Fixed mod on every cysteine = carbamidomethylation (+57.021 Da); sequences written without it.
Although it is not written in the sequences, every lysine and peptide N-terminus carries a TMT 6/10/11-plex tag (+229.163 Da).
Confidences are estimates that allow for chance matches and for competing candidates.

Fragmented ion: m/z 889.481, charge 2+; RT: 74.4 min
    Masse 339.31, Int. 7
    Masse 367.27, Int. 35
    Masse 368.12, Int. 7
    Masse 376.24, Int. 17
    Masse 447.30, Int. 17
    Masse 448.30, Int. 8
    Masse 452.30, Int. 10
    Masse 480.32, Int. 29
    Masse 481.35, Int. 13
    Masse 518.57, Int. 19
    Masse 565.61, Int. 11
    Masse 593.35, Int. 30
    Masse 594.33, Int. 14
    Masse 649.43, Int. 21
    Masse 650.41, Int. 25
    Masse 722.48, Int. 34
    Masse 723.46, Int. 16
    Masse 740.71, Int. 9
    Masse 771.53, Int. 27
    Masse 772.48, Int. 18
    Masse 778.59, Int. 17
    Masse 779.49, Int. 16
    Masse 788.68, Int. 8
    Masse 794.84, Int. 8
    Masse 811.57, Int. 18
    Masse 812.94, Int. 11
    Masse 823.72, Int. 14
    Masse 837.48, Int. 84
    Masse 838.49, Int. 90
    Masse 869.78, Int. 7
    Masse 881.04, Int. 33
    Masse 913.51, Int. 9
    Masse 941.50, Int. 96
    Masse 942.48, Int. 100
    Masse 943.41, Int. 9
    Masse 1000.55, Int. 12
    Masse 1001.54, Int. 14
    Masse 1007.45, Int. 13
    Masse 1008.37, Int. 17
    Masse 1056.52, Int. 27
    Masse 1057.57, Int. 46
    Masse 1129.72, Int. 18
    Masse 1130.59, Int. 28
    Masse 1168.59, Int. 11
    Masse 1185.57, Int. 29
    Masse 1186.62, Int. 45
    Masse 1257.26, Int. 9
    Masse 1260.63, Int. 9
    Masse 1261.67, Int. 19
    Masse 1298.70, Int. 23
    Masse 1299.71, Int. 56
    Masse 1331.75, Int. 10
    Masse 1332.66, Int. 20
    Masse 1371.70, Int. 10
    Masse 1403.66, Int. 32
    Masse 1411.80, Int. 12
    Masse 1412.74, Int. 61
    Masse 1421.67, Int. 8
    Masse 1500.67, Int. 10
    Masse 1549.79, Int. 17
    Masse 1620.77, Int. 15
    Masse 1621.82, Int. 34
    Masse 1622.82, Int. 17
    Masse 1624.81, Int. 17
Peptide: HLLEDYEMAAK 99%
PTMs: only the fixed ones
Chemical formula: C74[13C]8H130N16[15N]2O23S
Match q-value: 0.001
Taxon: Homo sapiens
Precursor neutral mass: 1776.947 Da
Specificity: one end was not made by the enzyme
Order taken from the database: none
Fragment annotation:
339.31,a1
367.27,b1
368.12,b1 iso1
376.24,y1
447.30,y2
452.30,a2
480.32,b2
593.35,b3 or y8++
649.43,y4
722.48,b4
723.46,b4 iso1
778.59,y5
837.48,b5
941.50,y6
1000.55,b6
1056.52,y7
1129.72,b7
1168.59,y8-NH3
1185.57,y8
1260.63,b8
1298.70,y9
1331.75,b9
1411.80,y10

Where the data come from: In terms of species, the sample is from Homo sapiens. The sample: fraction: 2. Proteins were subjected to digestion with trypsin. Instrument = Orbitrap Fusion Lumos; fragmentation = CID. Fragment m/z values are accurate only to about 0.5.